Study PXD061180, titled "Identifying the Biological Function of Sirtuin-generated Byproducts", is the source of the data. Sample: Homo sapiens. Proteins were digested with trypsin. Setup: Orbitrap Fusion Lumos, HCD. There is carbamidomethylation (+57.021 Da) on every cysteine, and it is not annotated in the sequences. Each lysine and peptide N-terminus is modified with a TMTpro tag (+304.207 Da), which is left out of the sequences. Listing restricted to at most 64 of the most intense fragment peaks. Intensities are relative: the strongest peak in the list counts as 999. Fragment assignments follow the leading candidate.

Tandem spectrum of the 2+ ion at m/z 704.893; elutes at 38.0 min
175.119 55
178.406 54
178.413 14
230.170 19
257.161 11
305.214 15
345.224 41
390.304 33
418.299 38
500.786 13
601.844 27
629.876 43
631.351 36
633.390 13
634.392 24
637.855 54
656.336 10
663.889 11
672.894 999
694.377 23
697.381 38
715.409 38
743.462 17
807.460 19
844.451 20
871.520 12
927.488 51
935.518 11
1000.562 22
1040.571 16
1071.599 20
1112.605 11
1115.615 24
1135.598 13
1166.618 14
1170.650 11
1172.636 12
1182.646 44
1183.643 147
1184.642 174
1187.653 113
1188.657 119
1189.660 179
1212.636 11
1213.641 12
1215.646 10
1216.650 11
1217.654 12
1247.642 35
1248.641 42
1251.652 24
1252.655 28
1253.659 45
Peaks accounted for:
y1	175.119
y2-NH3	257.161
cleaved tag	305.214
y3	345.224
a1	390.304
b1	418.299
precursor-CH4SO++	672.894
b3	694.377
y6	715.409
b4-CH4SO	743.462
b4	807.460
y7	844.451
b5-CH4SO	871.520
y8-CH4SO	927.488
b5	935.518
b6-CH4SO	1000.562
b7-CH4SO	1071.599
b7	1135.598
b8-H2O	1216.650
b8-H2O isotope	1217.654
Top hit: LM[Oxidation]ELQEAVR
P(correct): 0.90
Close rivals: none found
Modified residues: oxidation on M2
Molecular formula: C54[13C]7H106N14[15N]2O19S
Calculated mass: 1407.7716 Da
Explained intensity: 51%
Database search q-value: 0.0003
Measured neutral mass: 1407.771 Da
Order not fixed by the main ion series: none